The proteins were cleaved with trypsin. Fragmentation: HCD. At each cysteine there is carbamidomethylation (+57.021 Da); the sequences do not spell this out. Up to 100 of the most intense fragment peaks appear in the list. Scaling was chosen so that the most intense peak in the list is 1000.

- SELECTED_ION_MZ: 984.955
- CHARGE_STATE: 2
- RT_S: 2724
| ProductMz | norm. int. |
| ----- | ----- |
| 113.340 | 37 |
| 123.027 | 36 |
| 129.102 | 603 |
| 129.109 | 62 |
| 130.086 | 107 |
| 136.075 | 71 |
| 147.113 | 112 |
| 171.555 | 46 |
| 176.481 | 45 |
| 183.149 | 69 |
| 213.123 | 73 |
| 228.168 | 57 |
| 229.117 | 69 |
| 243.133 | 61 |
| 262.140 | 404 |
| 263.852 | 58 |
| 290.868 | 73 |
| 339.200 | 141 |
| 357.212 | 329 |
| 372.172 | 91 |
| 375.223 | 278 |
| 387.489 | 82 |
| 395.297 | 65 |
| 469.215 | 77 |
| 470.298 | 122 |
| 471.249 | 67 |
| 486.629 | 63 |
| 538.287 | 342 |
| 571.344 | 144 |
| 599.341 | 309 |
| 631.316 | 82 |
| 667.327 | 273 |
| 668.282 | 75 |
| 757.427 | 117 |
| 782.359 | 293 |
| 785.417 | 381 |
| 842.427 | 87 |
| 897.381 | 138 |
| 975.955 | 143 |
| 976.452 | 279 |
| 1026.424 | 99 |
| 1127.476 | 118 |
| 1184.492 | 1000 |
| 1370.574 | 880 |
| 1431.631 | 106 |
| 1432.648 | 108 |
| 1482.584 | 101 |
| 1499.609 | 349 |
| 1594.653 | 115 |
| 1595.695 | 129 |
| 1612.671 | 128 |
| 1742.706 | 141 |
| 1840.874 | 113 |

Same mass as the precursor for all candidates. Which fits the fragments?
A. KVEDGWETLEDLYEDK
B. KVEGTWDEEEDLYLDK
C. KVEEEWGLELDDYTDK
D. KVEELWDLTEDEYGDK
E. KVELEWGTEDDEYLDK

Answer: E

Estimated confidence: very high, 99%
Assigned peaks: 147.113 (y1), 262.140 (y2), 375.223 (y3), 538.287 (y4), 667.327 (y5), 782.359 (y6), 897.381 (y7), 1026.424 (y8), 1127.476 (y9), 1184.492 (y10), 1370.574 (y11), 1499.609 (y12), 1612.671 (y13), 228.168 (b2), 357.212 (b3), 470.298 (b4), 599.341 (b5), 785.417 (b6), 842.427 (b7), 1431.631 (b12), 129.102 (y1-H2O), 130.086 (y1-NH3), 1482.584 (y12-NH3), 1595.695 (y13-NH3), 339.200 (b3-H2O), 571.344 (a5), 757.427 (a6), 975.955 (precursor-H2O++), 976.452 (precursor-NH3++), 229.117 (int VE), 243.133 (int EL), 136.075 (Imm-Y)